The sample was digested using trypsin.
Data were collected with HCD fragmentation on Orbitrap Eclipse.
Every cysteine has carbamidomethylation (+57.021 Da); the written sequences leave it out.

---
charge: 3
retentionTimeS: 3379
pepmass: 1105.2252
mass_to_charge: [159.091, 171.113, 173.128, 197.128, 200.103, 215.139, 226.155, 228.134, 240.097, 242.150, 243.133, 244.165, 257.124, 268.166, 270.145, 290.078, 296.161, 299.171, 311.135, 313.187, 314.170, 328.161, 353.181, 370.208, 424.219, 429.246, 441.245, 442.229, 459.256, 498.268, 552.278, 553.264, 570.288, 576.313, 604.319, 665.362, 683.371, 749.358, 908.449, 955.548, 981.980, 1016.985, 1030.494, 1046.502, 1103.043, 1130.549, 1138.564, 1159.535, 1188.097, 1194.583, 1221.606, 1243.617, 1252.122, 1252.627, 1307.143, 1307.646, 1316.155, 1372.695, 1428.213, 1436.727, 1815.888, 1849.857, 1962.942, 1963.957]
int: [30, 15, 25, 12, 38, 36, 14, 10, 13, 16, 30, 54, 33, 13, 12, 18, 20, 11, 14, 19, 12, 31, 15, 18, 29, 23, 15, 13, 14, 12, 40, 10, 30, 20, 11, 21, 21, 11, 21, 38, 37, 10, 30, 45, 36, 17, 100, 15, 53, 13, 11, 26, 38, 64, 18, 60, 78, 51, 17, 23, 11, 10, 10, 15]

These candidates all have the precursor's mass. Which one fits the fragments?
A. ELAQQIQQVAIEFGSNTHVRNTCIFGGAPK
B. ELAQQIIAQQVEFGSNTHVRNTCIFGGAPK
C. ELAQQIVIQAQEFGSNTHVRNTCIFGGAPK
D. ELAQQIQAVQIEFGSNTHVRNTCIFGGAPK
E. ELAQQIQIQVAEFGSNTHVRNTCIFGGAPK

Answer: A (ELAQQIQQVAIEFGSNTHVRNTCIFGGAPK).

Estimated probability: 99%
Peak annotations: {"y21++": 1138.56, "y24++": 1316.16, "y23++ isotope": 1252.63, "y24-NH3++": 1307.65, "y2+": 244.17, "y22++": 1188.10, "y25++": 1372.70, "y19++": 1046.50, "b5-H2O+": 552.28, "int(AQ)": 200.10, "y23++": 1252.12, "y18++": 981.98, "a2+": 215.14, "y20++": 1103.04, "int(QQ)": 257.12, "int(AQQ)": 328.16, "b5+": 570.29, "b2+": 243.13, "b4-H2O+": 424.22, "y23-NH3++": 1243.62, "y5+": 429.25, "y26++": 1436.73, "y17++": 908.45, "b6+": 683.37, "b6-H2O+": 665.36, "b3-H2O+": 296.16, "y6+": 576.31, "int(LAQ)": 313.19, "y24-H2O++": 1307.14, "int(QQI)": 370.21, "y26-NH3++": 1428.21, "int(QI)": 242.15, "y18+ isotope": 1963.96, "int(VA)": 171.11, "int(LAQQ)": 441.25, "y2-H2O+": 226.16, "b4+": 442.23, "int(QQIQ)": 498.27, "b3+": 314.17, "int(QVA)": 299.17, "y17+": 1815.89, "y18+": 1962.94, "b5-NH3+": 553.26, "int(QV)": 228.13}